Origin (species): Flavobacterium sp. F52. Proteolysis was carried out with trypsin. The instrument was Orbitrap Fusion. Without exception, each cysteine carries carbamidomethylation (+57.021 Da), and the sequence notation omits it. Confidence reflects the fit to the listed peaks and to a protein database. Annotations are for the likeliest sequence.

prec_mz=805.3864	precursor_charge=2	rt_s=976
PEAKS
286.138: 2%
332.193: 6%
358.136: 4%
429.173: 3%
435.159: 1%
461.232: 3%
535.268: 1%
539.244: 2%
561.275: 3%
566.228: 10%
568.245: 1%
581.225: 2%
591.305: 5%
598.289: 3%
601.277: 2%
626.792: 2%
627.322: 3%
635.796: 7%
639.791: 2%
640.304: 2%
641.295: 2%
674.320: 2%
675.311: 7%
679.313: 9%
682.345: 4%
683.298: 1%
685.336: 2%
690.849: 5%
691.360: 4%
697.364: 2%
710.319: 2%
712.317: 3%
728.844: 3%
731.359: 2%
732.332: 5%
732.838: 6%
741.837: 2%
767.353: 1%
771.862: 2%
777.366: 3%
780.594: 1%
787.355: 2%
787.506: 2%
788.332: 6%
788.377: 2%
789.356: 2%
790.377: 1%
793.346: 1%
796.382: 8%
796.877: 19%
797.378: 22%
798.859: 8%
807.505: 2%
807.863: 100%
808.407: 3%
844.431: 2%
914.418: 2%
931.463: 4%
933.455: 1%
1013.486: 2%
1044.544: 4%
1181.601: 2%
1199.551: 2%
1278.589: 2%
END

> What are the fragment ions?
332.193 y3+ +ANK; 461.232 y4+ +E; 598.289 y5+ +H; 697.364 y6+ +V; 844.431 y7+ +F; 931.463 y8+ +S; 1044.544 y9+ +I; 1181.601 y10+ +H; 591.305 y10++; 690.849 y12++ +QA; 358.136 b3+ +NDQ; 429.173 b4+ +A; 566.228 b5+ +H; 679.313 b6+ +I; 1278.589 b11+; 639.791 b11++; 675.311 b12++ +A; 732.332 b13++ +N; 682.345 y12-NH3++; 796.382 prec-H2O++; 796.877 prec-NH3++; 732.838 b13++ isotope; 797.378 prec-NH3++ isotope

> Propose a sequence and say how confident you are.
#1 NDQAHISFVHEANK 0.99

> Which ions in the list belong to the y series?
y3, y4, y5, y6, y7, y8, y9, y10 and y12.